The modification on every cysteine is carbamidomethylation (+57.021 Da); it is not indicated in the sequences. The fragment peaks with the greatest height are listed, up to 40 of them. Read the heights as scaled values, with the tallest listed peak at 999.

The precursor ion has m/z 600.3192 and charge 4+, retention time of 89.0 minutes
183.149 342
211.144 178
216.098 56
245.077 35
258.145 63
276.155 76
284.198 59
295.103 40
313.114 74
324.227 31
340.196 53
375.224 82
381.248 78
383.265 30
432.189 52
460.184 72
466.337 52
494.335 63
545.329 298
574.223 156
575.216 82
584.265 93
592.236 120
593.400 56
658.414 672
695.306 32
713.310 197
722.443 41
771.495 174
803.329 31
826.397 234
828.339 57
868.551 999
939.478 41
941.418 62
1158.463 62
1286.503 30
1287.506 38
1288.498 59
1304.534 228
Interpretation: QSNFDPNKEDELLPILGLVEK (confidence 0.99)
Mods: none
Theoretical neutral mass: 2397.2428 Da
Error: +2.1 ppm
Backbone bonds with an ion: 10 of 20
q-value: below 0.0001
Taxon: Sordaria macrospora
Precursor neutral mass: 2397.248 Da
Order taken from the database: Q1-S2, N3-D5, P6-N7, K8-E11, G17-L18, E20-K21
Fragment annotation:
183.149,int(LP-CO)
211.144,int(LP)
216.098,b2
245.077,int(ED)
258.145,y2-H2O
276.155,y2
284.198,int(ILG)
313.114,b3-NH3
324.227,int(LLP)
340.196,int(PNK)
375.224,y3
381.248,int(PILG)
383.265,int(LGLV)
460.184,b4-NH3
494.335,int(PILGL)
545.329,y5
574.223,b5-H2O
575.216,b5-NH3
584.265,int(PNKED)
592.236,b5
593.400,int(PILGLV)
658.414,y6
713.310,int(PNKEDE)
771.495,y7
803.329,b7
868.551,y8
1158.463,b10-NH3
1287.506,b11-NH3
1288.498,b11-NH3+i
1304.534,b11

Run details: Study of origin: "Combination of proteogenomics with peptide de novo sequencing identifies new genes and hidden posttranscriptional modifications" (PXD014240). Sample from Sordaria macrospora. Experimental condition: strain: R19027 (wild type); genotype: wild type; genome: PRJNA391581; material: mycelium; time: 7 days; medium: BMM liquid medium; method: trypsin digestion, pH 8. Cleaved with trypsin.